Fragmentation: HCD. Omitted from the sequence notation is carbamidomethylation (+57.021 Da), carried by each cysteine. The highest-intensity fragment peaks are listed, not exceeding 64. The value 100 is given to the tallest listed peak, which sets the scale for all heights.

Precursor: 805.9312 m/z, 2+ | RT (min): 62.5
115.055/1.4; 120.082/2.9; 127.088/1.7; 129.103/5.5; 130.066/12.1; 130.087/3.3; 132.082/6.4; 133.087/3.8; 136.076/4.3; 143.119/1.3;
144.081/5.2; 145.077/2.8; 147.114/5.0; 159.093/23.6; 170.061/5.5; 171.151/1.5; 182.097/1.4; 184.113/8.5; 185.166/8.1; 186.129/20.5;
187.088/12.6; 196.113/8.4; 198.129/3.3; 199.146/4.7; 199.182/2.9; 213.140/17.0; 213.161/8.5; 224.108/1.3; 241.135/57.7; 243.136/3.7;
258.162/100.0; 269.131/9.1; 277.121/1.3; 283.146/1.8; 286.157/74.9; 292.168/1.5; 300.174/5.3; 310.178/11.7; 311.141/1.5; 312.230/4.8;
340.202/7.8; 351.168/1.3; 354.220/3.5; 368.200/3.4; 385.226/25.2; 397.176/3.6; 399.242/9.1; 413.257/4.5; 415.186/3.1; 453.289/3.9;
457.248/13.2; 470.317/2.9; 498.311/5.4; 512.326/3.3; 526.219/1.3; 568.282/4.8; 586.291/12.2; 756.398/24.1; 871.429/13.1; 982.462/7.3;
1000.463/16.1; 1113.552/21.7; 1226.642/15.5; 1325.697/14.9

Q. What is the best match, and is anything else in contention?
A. WVVLLEDGIEFYK (99%)

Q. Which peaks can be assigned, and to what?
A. 120.082: imm. F, 129.103: y_1-H2O+, 130.087: y_1-NH3+, 136.076: imm. Y, 147.114: y_1+, 159.093: imm. W, 171.151: internal-VV-CO, 185.166: internal-VL-CO, 199.146: internal-VV, 213.161: internal-VL, 243.136: internal-LE, 258.162: a_2+, 277.121: internal-EF, 283.146: internal-FY-CO, 286.157: b_2+, 292.168: y_2-H2O+, 310.178: y_2+, 311.141: internal-FY, 312.230: internal-VVL, 385.226: b_3+, 415.186: internal-LEDG, 457.248: y_3+, 470.317: a_4+, 498.311: b_4+, 568.282: y_4-H2O+, 586.291: y_4+, 756.398: y_6+, 871.429: y_7+, 982.462: y_8-H2O+, 1000.463: y_8+, 1113.552: y_9+, 1226.642: y_10+, 1325.697: y_11+

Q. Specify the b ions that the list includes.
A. b2, b3 and b4.